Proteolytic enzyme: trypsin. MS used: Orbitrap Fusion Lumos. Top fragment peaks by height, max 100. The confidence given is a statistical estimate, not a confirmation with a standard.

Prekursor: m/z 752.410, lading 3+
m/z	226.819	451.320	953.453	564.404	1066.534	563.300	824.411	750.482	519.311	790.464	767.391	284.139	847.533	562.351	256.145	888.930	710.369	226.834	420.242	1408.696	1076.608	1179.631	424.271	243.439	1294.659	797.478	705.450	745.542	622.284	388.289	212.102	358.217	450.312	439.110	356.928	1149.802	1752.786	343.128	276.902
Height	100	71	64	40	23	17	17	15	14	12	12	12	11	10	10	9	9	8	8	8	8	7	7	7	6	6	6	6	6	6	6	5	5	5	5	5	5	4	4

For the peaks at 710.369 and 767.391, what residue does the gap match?
A residue mass of 57.021, that of glycine (G), matches the observed gap of 57.022.

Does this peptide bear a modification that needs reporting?
Yes, the peptide has a TMTpro tag on the N-terminus and a TMTpro tag on K15.

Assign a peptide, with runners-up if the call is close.
* (+304.21)-EEFGGELIDGGPWLK(+304.21) (99%)

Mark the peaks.
| m/z | ion |
|---|---|
| 212.102 | GGP internal |
| 256.145 | PW-CO internal |
| 284.139 | PW internal |
| 424.271 | y4 2+ |
| 451.320 | y1 |
| 563.300 | b2 |
| 564.404 | y2 |
| 710.369 | b3 |
| 750.482 | y3 |
| 767.391 | b4 |
| 824.411 | b5 |
| 847.533 | y4 |
| 953.453 | b6 |
| 1066.534 | b7 |
| 1076.608 | y7 |
| 1179.631 | b8 |
| 1294.659 | b9 |
| 1408.696 | b11 |

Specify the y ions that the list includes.
y1, y2, y3, y4 and y7.

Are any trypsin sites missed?
No missed cleavages.